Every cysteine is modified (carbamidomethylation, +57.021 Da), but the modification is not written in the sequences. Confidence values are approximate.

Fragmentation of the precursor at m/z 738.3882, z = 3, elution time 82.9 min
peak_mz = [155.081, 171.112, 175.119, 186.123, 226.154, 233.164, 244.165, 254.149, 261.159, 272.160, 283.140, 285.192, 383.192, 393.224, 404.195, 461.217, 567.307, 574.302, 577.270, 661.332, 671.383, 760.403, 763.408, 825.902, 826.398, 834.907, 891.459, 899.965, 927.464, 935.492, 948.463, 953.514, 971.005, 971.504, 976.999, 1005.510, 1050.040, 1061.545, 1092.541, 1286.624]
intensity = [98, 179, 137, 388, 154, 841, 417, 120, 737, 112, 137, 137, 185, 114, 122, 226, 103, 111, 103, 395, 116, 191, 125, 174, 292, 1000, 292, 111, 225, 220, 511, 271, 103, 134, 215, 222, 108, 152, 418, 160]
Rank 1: FLVGKPGLDGHSNGAEQIAFR
ID confidence: 0.99
Runners-up: none in contention
Modifications: none | Theoretical neutral mass: 2212.1389 Da | Precursor error: +1.7 ppm | Matched intensity: 61% | Cleavages seen: 10 of 20 | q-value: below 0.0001 | From protein: Methylmalonyl-CoA mutase (SPO0368, Q5LXF8) | Protein positions: 535-555 | Species: Ruegeria pomeroyi | Measured neutral mass: 2212.143 Da | Residues whose order the peaks leave open: F1-L2, G4-K5, P6-D9, G10-H11, G14-A15, E16-I18, A19-F20
What each peak is: y16 2+ (834.907), a2 (233.164), b2 (261.159), y10 (1092.541), int(GK) (186.123), y16-NH3 2+ (826.398), y8 (891.459), y18 2+ (927.464), y9 (1005.510), y19 2+ (976.999), int(PGLD) (383.192), y16-H2O 2+ (825.902), y12 (1286.624), int(KP) (226.154), int(VGK) (285.192), y1 (175.119), y6 (763.408), y3 (393.224), int(PGLDGH) (577.270), int(PG) (155.081)
Probable second peptide in the scan: LGTAATRPGQPTIGMVSLGCPK/3 at m/z 738.06, with b2 (171.112), y2 (244.165), b3 (272.160), y3 (404.195), y4 (461.217), y5 (574.302), y6 (661.332), b7 (671.383), y7 (760.403), y9 (948.463), b10 (953.514), y10 (1061.545)

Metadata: Species listed for the study: Alteromonas macleodii and Ruegeria pomeroyi DSS-3. Recorded for this sample: strain: DSS-3; material: cells; medium: acetate. The proteins had been digested by trypsin. Recorded on Orbitrap Fusion.